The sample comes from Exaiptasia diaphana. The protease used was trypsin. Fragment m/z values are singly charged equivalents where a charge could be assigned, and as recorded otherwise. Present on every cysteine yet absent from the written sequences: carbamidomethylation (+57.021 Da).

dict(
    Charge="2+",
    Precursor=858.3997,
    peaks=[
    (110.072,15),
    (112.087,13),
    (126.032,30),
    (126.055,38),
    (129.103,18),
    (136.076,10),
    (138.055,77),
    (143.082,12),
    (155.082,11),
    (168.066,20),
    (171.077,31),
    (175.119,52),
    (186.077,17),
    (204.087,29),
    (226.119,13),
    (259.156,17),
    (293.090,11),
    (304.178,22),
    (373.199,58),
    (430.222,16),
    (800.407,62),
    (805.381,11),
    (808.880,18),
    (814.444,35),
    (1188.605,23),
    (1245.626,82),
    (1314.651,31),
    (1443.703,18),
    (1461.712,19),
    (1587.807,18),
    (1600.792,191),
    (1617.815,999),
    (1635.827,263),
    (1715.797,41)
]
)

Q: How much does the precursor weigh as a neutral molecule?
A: Applying (m/z − 1.00728) × 2 yields 1714.785 Da.

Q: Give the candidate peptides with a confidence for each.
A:
1. RFS(+79.97)GPGGYPVVSQER (confidence 0.99)

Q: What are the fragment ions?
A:
1245.626	y(12)
373.199	b(3)-H3PO4
175.119	y(1)
1715.797	precursor
814.444	y(7)
1188.605	y(11)
304.178	b(2)
1461.712	y(14)-H3PO4
1443.703	b(14)-H3PO4
430.222	b(4)-H3PO4
112.087	imm(R-NH3)
136.076	imm(Y)

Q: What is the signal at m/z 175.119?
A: What appears at m/z 175.119 is y(1), namely the last residue (R), charge 1+.